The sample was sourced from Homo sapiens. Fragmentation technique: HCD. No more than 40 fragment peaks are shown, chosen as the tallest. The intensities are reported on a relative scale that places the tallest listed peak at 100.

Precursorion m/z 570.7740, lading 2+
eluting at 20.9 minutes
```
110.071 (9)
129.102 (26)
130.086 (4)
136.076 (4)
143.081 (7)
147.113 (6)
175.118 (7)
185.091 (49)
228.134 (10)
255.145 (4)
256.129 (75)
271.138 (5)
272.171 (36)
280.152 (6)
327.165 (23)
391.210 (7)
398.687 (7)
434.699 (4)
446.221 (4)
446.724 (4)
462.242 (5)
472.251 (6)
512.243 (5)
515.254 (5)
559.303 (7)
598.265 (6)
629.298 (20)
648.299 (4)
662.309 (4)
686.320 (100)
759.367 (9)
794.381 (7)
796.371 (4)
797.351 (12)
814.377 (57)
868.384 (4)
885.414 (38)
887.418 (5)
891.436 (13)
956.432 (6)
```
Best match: [Acetyl]-AAAAQGGGGGEPR
Estimated probability: 0.99
Modifications: acetylation on the N-terminus
Formula: C45H73N17O18
Precursor mass error: +1.3 ppm
Intensity explained: 77%
Bonds covered: 8 of 12
Source protein: Mitogen-activated protein kinase 3 (MAPK3, P27361)
Taxon: Homo sapiens
Neutral mass: 1139.533 Da
Stretches of unproven order: A1-A2, G9-E11
Fragment matches:
y1: 175.12
y2: 272.17
y5: 515.25
y7: 629.30
y8: 686.32
y9: 814.38
y10: 885.41
b2: 185.09
b3: 256.13
b4: 327.17
b6: 512.24
y2-NH3: 255.15
y9-H2O: 796.37
y9-NH3: 797.35
y9-H2O²⁺: 398.69
y10-NH3: 868.38
y10-NH3²⁺: 434.70
a3: 228.13
AA internal: 143.08
AAQ internal: 271.14